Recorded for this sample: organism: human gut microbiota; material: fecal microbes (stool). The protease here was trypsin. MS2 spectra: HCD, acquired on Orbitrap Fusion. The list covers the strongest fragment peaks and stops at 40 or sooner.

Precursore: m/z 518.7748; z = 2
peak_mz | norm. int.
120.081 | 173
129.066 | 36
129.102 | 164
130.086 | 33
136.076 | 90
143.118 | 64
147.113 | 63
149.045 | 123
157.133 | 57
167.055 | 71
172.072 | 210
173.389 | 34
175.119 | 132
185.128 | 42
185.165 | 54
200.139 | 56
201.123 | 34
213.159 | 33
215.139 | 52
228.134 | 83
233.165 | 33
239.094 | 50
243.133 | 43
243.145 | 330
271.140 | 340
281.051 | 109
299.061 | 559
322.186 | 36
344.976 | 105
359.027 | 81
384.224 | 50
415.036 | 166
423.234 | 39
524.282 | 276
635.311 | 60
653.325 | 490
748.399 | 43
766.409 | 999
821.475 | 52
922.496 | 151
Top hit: [+43.0058]-AGVLETTFR, good
Mods: carbamylation on the N-terminus
Formula: C45H73N13O15
Theoretical neutral mass: 1035.5349 Da
Error: +0.1 ppm
Matched intensity: 62%
Backbone bonds with an ion: 8 of 8
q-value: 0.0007
Measured neutral mass: 1035.535 Da
Matched peaks: 766.41 y6+, 653.33 y5+, 271.14 b3+, 243.15 a3+, 524.28 y4+, 172.07 b2+, 120.08 imm(F), 922.50 y8+, 175.12 y1+, 635.31 y5-H2O+, 185.17 internal-VL-CO, 215.14 internal-LE-CO, 384.22 b4+, 748.40 y6-H2O+, 243.13 internal-LE, 423.23 y3+, 322.19 y2+, 213.16 internal-VL